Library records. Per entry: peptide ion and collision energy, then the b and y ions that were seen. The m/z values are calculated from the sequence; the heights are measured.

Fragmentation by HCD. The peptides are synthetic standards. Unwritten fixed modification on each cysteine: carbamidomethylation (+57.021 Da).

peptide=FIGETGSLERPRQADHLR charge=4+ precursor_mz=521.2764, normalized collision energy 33
pic 175.119 / 6 "y1"
pic 261.160 / 4 "b2"
pic 383.551 / 1 "y9+++"
pic 425.262 / 7 "y3"
pic 496.773 / 1 "y8++"
pic 512.278 / 2 "y13+++"
pic 540.289 / 1 "y4"
pic 545.961 / 9 "y14+++"
pic 548.271 / 2 "b5"
pic 553.281 / 2 "b15+++"
pic 574.823 / 2 "y9++"
pic 588.975 / 3 "y15+++"
pic 605.293 / 1 "b6"
pic 607.982 / 100 "y16+++"
pic 645.677 / 12 "y17+++"
pic 818.437 / 1 "y14++"

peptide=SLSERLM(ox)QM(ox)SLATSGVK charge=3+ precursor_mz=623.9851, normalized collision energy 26
pic 147.113 / 4 "y1"
pic 201.123 / 22 "b2"
pic 288.155 / 2 "b3"
pic 390.235 / 1 "y4"
pic 481.242 / 5 "b8++"
pic 491.282 / 5 "y5"
pic 519.268 / 2 "y10++"
pic 554.760 / 6 "b9++"
pic 562.320 / 18 "y6"
pic 592.786 / 2 "y11++"
pic 598.276 / 5 "b10++"
pic 675.404 / 6 "y7"
pic 762.436 / 14 "y8"
pic 791.900 / 6 "y14++"
pic 833.419 / 7 "b7"
pic 835.416 / 100 "y15++"
pic 909.471 / 5 "y9"
pic 961.477 / 4 "b8"

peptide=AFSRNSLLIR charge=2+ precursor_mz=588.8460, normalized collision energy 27
pic 175.119 / 100 "y1"
pic 219.113 / 17 "b2"
pic 288.203 / 8 "y2"
pic 388.706 / 3 "b7++"
pic 401.287 / 9 "y3"
pic 445.248 / 6 "b8++"
pic 462.246 / 8 "b4"
pic 479.793 / 8 "y8++"
pic 501.790 / 3 "b9++"
pic 514.371 / 7 "y4"
pic 553.327 / 4 "y9++"
pic 576.289 / 4 "b5"
pic 601.403 / 13 "y5"
pic 663.321 / 6 "b6"
pic 715.446 / 26 "y6"
pic 776.405 / 20 "b7"
pic 889.489 / 43 "b8"
pic 1002.573 / 54 "b9"

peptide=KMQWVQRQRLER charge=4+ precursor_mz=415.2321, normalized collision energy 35
pic 175.119 / 21 "y1"
pic 260.143 / 1 "b2"
pic 286.507 / 1 "y6+++"
pic 287.177 / 1 "y4++"
pic 304.162 / 1 "y2"
pic 329.193 / 1 "y7+++"
pic 351.206 / 2 "y5++"
pic 362.216 / 1 "y8+++"
pic 388.201 / 1 "b3"
pic 424.242 / 8 "y9+++"
pic 429.257 / 1 "y6++"
pic 466.929 / 31 "y10+++"
pic 479.258 / 1 "b7++"
pic 495.270 / 1 "b11+++"
pic 510.609 / 100 "y11+++"
pic 542.820 / 2 "y8++"
pic 574.281 / 1 "b4"
pic 635.860 / 4 "y9++"
pic 699.889 / 1 "y10++"